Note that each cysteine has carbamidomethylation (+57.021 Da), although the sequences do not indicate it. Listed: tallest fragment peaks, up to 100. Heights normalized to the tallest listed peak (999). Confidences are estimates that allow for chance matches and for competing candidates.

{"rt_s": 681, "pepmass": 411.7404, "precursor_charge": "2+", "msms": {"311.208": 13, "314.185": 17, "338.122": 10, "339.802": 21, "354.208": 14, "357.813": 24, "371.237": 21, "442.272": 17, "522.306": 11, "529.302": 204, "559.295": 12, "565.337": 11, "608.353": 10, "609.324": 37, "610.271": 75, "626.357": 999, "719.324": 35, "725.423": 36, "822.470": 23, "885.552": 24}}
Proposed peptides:
#1 PVPSAPVR (confident)
PTMs: none | Calculated monoisotopic mass: 821.4759 Da | Error: -11.8 ppm | Explained intensity: 84% | Backbone bonds with an ion: 5 of 7 | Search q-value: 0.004 | Protein: SH3 domain-containing protein (PDIGIT_LOCUS10601, A0A9W4XMK3) | Residues: 787-794 | Protein's organism: Periconia digitata | Stretches of unproven order: P6-R8
What each peak is: 354.208 (y3-NH3) | 371.237 (y3) | 442.272 (y4) | 529.302 (y5) | 608.353 (y6-H2O) | 609.324 (y6-NH3) | 626.357 (y6) | 725.423 (y7) | 822.470 (p)

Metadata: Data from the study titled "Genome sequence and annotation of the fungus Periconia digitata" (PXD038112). Species sampled: Periconia digitata. enzyme=trypsin. Acquisition was done on timsTOF Pro.